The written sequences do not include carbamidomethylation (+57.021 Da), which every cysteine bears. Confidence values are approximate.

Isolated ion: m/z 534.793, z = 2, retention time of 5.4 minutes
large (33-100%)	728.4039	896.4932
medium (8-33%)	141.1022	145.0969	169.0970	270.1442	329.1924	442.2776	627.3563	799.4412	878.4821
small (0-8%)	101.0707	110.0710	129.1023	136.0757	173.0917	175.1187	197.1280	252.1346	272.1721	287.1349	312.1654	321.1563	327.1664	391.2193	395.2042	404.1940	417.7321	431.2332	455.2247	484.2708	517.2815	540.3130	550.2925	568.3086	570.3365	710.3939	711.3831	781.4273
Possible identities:
1. TAPATGQLPGR [99%]
PTMs: none
Formula: C45H77N15O15
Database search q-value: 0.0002
Order not shown by the fragments: P9-G10
Ion assignments: 101.0707 imm. Q | 141.1022 int AP-28 | 145.0969 a2 | 169.0970 int AP | 173.0917 b2 | 175.1187 y1 | 252.1346 b3-18 | 270.1442 b3 | 287.1349 int TGQ | 312.1654 y3-17 | 327.1664 int PATG | 329.1924 y3 | 391.2193 y8-18^2 | 442.2776 y4 | 455.2247 int PATGQ | 484.2708 y10^2 | 568.3086 int PATGQL | 570.3365 y5 | 627.3563 y6 | 710.3939 y7-18 | 711.3831 y7-17 | 728.4039 y7 | 781.4273 y8-18 | 799.4412 y8 | 878.4821 y9-18 | 896.4932 y9

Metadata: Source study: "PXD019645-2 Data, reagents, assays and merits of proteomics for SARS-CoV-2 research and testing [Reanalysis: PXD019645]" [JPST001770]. Digested with trypsin. MS/MS acquired on Orbitrap Fusion Lumos.